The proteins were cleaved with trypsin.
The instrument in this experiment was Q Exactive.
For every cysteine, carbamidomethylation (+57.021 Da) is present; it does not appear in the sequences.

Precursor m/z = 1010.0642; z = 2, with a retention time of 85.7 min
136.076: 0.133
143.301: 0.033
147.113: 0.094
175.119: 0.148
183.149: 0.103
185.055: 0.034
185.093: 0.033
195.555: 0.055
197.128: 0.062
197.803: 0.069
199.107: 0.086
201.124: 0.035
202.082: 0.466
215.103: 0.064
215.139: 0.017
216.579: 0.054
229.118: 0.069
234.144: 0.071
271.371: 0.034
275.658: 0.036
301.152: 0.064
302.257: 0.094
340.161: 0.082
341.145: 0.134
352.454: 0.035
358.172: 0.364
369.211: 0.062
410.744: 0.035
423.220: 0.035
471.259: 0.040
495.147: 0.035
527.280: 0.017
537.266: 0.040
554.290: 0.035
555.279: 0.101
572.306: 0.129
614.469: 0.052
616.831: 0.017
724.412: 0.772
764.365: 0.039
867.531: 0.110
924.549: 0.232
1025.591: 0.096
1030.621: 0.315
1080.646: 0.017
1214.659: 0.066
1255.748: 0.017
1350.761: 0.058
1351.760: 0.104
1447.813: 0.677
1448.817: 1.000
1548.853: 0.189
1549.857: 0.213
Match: SNVGITPPDITGPGPIGLVSK [very high]
Modifications: none | Monoisotopic mass: 2018.1048 Da | Cleavages seen: 11 of 20 | Precursor neutral mass: 2018.114 Da
Marked peaks: 147.113 (y1), 185.055 (b2-NH3), 197.128 (int(IT-H2O)), 199.107 (int(TP)), 201.124 (int(DI-CO)), 202.082 (b2), 215.139 (int(IT)), 229.118 (int(DI)), 234.144 (y2), 301.152 (b3), 340.161 (b4-H2O), 341.145 (b4-NH3), 358.172 (b4), 369.211 (int(GITP)), 471.259 (b5), 554.290 (b6-H2O), 555.279 (b6-NH3), 572.306 (b6), 724.412 (y15 2+), 867.531 (y9), 924.549 (y10), 1025.591 (y11), 1350.761 (y14), 1447.813 (y15), 1448.817 (y15 isotope), 1548.853 (y16), 1549.857 (y16 isotope)